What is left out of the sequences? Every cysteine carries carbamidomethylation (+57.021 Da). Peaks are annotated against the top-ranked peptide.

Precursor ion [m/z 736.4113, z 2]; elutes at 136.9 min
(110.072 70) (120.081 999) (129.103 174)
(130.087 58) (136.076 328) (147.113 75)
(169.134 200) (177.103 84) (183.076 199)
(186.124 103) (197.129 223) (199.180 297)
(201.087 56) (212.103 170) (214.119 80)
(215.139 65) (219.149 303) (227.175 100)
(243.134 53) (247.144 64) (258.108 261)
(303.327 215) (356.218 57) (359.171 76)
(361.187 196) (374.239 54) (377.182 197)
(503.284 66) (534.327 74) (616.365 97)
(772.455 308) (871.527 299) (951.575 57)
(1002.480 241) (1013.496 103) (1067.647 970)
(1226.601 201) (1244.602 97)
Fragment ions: {"Imm-F": 120.081, "y11": 1067.647, "y8": 772.455, "y9": 871.527, "b3": 258.108, "internal PV": 197.129, "internal PV-CO": 169.134, "b2-H2O": 183.076, "y1-H2O": 129.103, "y6": 616.365, "y1": 147.113, "y11++": 534.327, "y5": 503.284, "internal IE-CO": 215.139, "y1-NH3": 130.087, "b2": 201.087, "y4": 374.239, "internal IE": 243.134}
Plausible peptides: {"EAGFPVVGVIEAGVK": "firm"}
Formula: C68H110N16O20; Theoretical neutral mass: 1470.8082 Da; Precursor mass error: -0.1 ppm; Bonds covered: 9 of 14; Protein: Glutamate racemase (murI, B9L8I2); Location: 85-99; Residues the ladder does not order: E1-A2, P5-V6, G8-V9, A12-V14

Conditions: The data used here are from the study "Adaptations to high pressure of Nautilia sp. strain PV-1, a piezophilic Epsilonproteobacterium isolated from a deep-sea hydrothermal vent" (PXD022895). Organism: Nautilia sp. PV-1. Experimental condition: strain: PV-1; material: cells; genome: NZ_CP026530. Proteolysis was carried out with trypsin. Tandem mass spectra were obtained on Q Exactive HF.